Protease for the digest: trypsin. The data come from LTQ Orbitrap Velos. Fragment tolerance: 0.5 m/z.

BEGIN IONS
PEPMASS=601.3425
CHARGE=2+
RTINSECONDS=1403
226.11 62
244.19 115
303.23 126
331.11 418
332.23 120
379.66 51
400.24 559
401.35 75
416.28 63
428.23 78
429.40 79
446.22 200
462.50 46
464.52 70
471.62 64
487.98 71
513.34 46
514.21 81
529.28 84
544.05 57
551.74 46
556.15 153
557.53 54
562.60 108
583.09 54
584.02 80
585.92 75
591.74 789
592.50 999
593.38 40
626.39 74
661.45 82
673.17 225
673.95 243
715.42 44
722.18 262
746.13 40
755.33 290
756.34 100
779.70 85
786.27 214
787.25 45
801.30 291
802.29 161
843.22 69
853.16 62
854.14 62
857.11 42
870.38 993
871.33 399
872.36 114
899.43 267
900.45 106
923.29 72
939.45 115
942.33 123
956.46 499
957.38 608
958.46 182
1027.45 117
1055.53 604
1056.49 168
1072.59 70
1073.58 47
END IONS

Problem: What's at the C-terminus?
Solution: K, lysine.

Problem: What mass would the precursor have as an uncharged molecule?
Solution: A neutral mass of 1200.670 Da follows from (m/z − 1.00728) × 2.

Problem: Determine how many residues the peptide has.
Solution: Residues: 11.

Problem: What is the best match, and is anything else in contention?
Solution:
* VC(cam)ARGEIIGVK (prob. 99%)

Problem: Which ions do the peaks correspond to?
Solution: 303.23 [y3], 331.11 [b3], 416.28 [y4], 529.28 [y5], 544.05 [b5], 551.74 [y10++], 592.50 [prec-H2O++], 673.17 [b6], 715.42 [y7], 786.27 [b7], 787.25 [b7 isotope], 899.43 [b8], 900.45 [b8 isotope], 939.45 [b9-NH3], 942.33 [y9], 956.46 [b9], 1055.53 [b10], 1056.49 [b10 isotope]

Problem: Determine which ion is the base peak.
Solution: At m/z 592.50: prec-H2O++, corresponding to the whole peptide after loss of water.

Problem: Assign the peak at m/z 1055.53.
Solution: The peak at m/z 1055.53 comes from b10, that is, the first 10 residues (VCARGEIIGV), charge 1+.